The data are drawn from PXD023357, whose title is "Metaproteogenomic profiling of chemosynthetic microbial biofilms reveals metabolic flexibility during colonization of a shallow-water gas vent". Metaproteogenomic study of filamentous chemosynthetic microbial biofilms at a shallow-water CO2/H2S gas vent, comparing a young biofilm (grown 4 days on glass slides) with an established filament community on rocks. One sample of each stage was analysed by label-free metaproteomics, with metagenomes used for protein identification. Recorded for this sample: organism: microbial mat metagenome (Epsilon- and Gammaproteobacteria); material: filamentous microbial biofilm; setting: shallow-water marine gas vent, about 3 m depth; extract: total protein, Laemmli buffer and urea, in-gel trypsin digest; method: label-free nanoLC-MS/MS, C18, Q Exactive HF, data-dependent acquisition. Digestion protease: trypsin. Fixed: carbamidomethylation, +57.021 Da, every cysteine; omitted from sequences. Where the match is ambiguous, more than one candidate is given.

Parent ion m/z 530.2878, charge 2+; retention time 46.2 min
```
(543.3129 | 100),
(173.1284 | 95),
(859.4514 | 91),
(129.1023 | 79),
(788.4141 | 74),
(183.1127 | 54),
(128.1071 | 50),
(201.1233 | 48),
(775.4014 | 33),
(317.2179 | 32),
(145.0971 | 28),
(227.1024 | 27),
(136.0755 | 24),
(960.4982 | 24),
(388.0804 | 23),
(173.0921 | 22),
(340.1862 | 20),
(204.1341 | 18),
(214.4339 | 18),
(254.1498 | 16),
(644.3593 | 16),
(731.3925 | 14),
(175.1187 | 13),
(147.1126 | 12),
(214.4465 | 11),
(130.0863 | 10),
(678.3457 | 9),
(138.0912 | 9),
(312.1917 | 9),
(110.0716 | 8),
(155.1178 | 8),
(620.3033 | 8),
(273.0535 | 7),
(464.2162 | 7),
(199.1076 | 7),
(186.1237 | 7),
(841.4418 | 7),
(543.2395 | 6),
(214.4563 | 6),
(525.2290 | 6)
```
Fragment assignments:
y1	147.1126
y2	204.1341
y3	317.2179
y5	543.3129
y6	644.3593
y7	731.3925
y8	788.4141
y9	859.4514
y10	960.4982
b2	201.1233
y1-H2O	129.1023
y1-NH3	130.0863
y2-H2O	186.1237
y9-H2O	841.4418
b2-H2O	183.1127
b3-H2O	254.1498
a2	173.1284
internal-TA-CO	145.0971
internal-TA	173.0921
internal-TP	199.1076
internal-PE	227.1024
internal-PEI	340.1862
Candidate: VTAGSTPEIGK
Match confidence: 0.99
Elemental formula: C45H78N12O17; Monoisotopic mass: 1058.5608 Da; Precursor mass error: +0.2 ppm; Matched intensity: 76%; Backbone bonds with an ion: 9 of 10; Precursor neutral mass: 1058.561 Da; Residues whose order the peaks leave open: P7-E8